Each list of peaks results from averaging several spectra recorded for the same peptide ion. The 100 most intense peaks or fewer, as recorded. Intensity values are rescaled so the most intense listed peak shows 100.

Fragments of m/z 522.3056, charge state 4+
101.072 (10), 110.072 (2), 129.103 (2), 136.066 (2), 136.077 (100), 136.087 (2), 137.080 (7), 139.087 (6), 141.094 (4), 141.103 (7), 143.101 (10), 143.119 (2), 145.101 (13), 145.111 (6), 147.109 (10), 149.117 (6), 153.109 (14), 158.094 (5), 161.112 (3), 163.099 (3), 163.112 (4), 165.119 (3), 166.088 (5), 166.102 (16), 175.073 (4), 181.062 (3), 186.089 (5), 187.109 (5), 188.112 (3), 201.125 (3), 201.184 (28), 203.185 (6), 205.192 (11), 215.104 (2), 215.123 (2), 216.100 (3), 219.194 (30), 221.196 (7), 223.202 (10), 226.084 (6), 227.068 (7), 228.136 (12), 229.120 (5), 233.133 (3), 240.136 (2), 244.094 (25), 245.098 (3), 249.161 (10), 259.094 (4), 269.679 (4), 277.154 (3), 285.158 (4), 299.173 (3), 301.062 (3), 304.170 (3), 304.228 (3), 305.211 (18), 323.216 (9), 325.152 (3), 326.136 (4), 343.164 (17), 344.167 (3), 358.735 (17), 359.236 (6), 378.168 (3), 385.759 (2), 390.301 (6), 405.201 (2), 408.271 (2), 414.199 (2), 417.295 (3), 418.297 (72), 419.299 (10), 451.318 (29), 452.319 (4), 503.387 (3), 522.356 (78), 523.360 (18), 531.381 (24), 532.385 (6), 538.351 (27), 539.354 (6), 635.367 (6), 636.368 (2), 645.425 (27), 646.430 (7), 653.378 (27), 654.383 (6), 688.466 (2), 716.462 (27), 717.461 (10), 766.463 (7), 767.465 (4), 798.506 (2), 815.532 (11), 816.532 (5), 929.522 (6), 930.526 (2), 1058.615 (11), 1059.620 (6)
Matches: {"[iTRAQ8plex]-LINAVQDVYLDSK[iTRAQ8plex]": "99%"}
Elemental formula: C80[13C]14H156N22[15N]2O28
Theoretical neutral mass: 2085.1931 Da
Share of listed intensity explained: 60%
Protein: Fructose-bisphosphate aldolase class 1 (fbaB, P0A991)
Order not shown by the fragments: Q6-D7
Annotation:
ion	m/z
immonium Q	101.07
immonium Y	136.08
immonium Y isotope	137.08
internal NA-CO	158.09
internal NA	186.09
internal DV-CO	187.11
internal LD-CO	201.13
internal DV	215.10
internal QD-CO	216.10
internal IN	228.14
internal LD	229.12
internal QD	244.09
internal QD isotope	245.10
internal YL-CO	249.16
y2++	269.68
internal YL	277.15
internal NAV	285.16
internal INA	299.17
cleaved tag	305.21
internal VQD	343.16
internal VQD isotope	344.17
internal DVY	378.17
a1	390.30
internal AVQD	414.20
b1	418.30
b1 isotope	419.30
y1	451.32
y1 isotope	452.32
a2	503.39
b2	531.38
b2 isotope	532.39
y2	538.35
y2 isotope	539.35
y3-H2O	635.37
y3-H2O isotope	636.37
b3	645.43
b3 isotope	646.43
y3	653.38
y3 isotope	654.38
a4	688.47
b4	716.46
b4 isotope	717.46
y4	766.46
y4 isotope	767.47
b5-NH3	798.51
b5	815.53
b5 isotope	816.53
y5	929.52
y5 isotope	930.53
b7	1058.62
b7 isotope	1059.62

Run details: This one is from Escherichia coli. The data were collected using HCD fragmentation.